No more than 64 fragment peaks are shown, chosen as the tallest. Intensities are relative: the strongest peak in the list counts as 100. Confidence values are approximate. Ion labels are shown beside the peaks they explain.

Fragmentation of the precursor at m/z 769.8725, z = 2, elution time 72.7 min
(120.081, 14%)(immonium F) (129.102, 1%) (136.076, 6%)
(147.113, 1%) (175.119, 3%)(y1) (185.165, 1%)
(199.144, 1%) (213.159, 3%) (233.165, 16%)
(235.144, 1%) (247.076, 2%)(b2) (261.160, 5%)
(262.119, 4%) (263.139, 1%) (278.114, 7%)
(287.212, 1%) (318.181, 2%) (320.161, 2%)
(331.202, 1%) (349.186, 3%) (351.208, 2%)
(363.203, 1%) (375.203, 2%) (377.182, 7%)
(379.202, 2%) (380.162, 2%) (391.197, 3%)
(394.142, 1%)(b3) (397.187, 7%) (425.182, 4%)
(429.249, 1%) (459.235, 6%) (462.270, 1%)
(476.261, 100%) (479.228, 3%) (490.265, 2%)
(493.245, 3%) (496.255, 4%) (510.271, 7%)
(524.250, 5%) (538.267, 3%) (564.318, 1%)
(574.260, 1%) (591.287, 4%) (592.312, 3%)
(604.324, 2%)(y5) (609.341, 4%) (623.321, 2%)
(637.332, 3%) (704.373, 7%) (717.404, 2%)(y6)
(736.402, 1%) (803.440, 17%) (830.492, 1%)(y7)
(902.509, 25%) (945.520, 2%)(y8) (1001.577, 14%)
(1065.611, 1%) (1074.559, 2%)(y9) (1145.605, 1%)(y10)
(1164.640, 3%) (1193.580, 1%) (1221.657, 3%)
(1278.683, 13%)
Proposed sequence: MDFAEDLIMIGQR (0.90)
Precursor mass error: +2.3 ppm | Bond coverage: 8 of 12 | From protein: Gamma-glutamyl phosphate reductase (proA, A0A857DIY0) | Protein positions: 1-13 | Precursor neutral mass: 1537.730 Da | Residues the ladder does not order: M1-D2, M9-Q12
Probably mixed in: LFGGYVVVIDPGFR (2+), giving b2 261.160, b3 318.181, b4 375.203, y4 476.261, b5 538.267, y5 591.287, b6 637.332, y6 704.373, b7 736.402, y7 803.440, y8 902.509, y9 1001.577, y10 1164.640, y11 1221.657, y12 1278.683

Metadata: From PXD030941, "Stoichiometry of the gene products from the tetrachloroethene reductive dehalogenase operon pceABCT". This one is from Dehalobacter restrictus. Peptides were produced with trypsin as the protease. How were the spectra acquired? On Orbitrap Exploris 480, using HCD.